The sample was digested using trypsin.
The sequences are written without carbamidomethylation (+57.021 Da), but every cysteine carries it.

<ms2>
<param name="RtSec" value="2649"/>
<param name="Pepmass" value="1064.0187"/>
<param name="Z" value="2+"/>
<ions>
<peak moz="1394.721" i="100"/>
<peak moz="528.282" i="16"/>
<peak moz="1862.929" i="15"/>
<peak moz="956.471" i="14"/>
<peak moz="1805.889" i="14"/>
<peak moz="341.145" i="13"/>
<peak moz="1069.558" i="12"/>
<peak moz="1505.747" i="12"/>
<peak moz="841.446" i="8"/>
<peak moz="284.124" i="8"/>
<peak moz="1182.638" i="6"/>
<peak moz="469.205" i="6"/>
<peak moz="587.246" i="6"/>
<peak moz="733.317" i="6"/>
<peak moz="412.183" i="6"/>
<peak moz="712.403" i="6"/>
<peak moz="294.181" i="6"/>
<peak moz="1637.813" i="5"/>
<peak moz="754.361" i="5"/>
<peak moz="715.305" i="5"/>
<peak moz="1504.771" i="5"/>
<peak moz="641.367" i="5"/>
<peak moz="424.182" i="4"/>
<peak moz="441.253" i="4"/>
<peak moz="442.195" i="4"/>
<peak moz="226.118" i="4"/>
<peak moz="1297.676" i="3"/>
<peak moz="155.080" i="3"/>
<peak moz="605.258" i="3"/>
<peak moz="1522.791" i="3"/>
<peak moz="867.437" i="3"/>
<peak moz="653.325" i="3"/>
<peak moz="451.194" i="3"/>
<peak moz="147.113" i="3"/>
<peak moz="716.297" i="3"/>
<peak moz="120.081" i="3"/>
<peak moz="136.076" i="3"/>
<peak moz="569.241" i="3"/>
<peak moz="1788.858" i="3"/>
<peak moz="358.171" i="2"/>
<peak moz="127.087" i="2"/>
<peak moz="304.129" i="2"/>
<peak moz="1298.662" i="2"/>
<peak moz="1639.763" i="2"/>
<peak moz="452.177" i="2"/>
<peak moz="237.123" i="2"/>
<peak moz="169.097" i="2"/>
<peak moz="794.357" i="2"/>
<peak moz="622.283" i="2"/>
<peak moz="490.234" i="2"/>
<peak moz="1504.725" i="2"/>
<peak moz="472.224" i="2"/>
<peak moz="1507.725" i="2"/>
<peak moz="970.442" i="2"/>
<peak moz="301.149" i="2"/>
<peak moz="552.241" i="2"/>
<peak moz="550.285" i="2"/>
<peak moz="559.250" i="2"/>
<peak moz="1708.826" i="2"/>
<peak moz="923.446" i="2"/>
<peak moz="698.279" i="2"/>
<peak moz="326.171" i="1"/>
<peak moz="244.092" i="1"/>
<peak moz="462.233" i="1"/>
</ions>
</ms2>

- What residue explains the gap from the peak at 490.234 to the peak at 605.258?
  For a gap of 115.024, the match is aspartate (D), with residue mass 115.027.

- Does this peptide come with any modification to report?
  No, none to report.

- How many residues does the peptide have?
  19 amino acid residues.

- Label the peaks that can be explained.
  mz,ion
120.081,imm F
127.087,internal-GP-CO
136.076,imm Y
147.113,y1
155.080,internal-GP
169.097,internal-PA
226.118,internal-QP
237.123,a2
244.092,internal-DQ
284.124,internal-PAD
294.181,y2
304.129,b3-H2O
326.171,internal-PDI
341.145,internal-DQP
412.183,internal-PADQ
441.253,y3
462.233,a5
472.224,b5-H2O
490.234,b5
528.282,y4
587.246,b6-H2O
605.258,b6
641.367,y5
712.403,y6
715.305,b7-H2O
716.297,b7-NH3
733.317,b7
841.446,y7
923.446,y17-NH3++
956.471,y8
1069.558,y9
1182.638,y10
1297.676,y11
1394.721,y12
1504.771,y13-H2O
1505.747,y13-NH3
1522.791,y13
1637.813,y14
1708.826,y15
1788.858,y16-NH3
1805.889,y16
1862.929,y17

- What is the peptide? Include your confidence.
  YTGPADQPDIIDEAISFFK
How sure: 99%
Alternative assignments: none

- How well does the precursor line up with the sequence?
  The calculated m/z comes out at 1064.0177, for an error of +1.0 ppm.

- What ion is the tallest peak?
  m/z 1394.721 is y12: the last 12 residues (PDIIDEAISFFK), charge 1+.

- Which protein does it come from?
  Actin-related protein 2/3 complex subunit 3 (ACA1_149260, L8HDC1), residues 20 to 38.

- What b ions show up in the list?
  b5, b6 and b7.